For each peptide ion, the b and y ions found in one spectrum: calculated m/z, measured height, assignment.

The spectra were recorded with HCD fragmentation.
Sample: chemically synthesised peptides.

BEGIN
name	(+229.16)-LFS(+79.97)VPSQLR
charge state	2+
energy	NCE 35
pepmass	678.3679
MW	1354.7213
# m/z (Th)	I(rel) [%]	annotation
175.1190	75.00	y1
288.2030	10.00	y2
343.2543	93.02	b1
416.2616	5.00	y3
490.3227	38.99	b2
503.2936	4.00	y4
600.3464	100.00	y5
699.4148	62.01	y6
756.3895	2.00	b4
866.4131	3.00	y7
END

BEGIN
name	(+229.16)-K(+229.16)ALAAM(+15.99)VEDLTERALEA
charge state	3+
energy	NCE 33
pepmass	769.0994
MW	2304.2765
# m/z (Th)	I(rel) [%]	annotation
219.0975	6.33	y2
294.2177	8.86	b1(2+)
329.7362	21.52	b2(2+)
386.2783	56.98	b3(2+)
421.7968	70.90	b4(2+)
457.3154	100.00	b5(2+)
530.8331	87.35	b6(2+)
559.3198	11.40	y5
580.3673	34.18	b7(2+)
587.4281	3.80	b1
644.8886	25.32	b8(2+)
658.4652	6.33	b2
688.3624	11.40	y6
702.4020	54.44	b9(2+)
758.9441	15.19	b10(2+)
771.5493	13.93	b3
789.4101	31.64	y7
842.5864	11.40	b4
902.4942	51.90	y8
913.6235	13.93	b5
1017.5211	36.72	y9
1044.1003	22.79	b15(2+)
1146.5637	43.04	y10
1245.6321	25.32	y11
END

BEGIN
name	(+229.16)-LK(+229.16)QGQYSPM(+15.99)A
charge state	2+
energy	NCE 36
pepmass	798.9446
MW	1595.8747
# m/z (Th)	I(rel) [%]	annotation
237.0903	22.00	y2
334.1431	64.99	y3
343.2543	8.00	b1
421.1751	6.00	y4
507.3290	68.99	b5(2+)
588.8607	60.99	b6(2+)
632.3767	100.00	b7(2+)
680.9031	5.00	b8(2+)
700.5121	11.00	b2
754.4208	5.00	b9(2+)
828.5707	9.00	b3
885.5922	7.00	b4
1013.6508	28.00	b5
1176.7141	18.99	b6
1263.7461	20.00	b7
END

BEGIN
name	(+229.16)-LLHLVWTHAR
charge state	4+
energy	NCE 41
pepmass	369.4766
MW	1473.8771
# m/z (Th)	I(rel) [%]	annotation
175.1190	41.99	y1
192.1111	11.00	y3(2+)
246.1561	40.99	y2
297.2023	24.00	b3(2+)
343.2543	100.00	b1
353.7443	2.00	b4(2+)
383.2150	21.00	y3
456.3383	87.99	b2
484.2627	23.00	y4
593.3973	31.01	b3
670.3420	16.00	y5
706.4813	3.00	b4
769.4104	5.00	y6
882.4944	1.00	y7
END

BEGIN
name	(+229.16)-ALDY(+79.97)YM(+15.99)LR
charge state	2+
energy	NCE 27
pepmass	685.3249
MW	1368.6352
# m/z (Th)	I(rel) [%]	annotation
175.1190	66.99	y1
288.2030	23.00	y2
301.2073	48.00	b1
414.2914	25.00	b2
435.2384	3.00	y3
529.3184	100.00	b3
598.3018	2.00	y4
772.3480	10.00	b4
841.3314	36.01	y5
935.4113	12.00	b5
956.3583	7.00	y6
1069.4424	14.00	y7
1082.4468	14.00	b6
1195.5308	13.00	b7
END

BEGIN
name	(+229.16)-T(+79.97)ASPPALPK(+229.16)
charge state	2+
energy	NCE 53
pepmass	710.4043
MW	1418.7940
# m/z (Th)	I(rel) [%]	annotation
376.2757	39.99	y1
411.1842	9.00	b1
473.3285	100.00	y2
586.4125	5.00	y3
657.4497	2.00	y4
754.5024	3.00	y5
851.5552	2.00	y6
END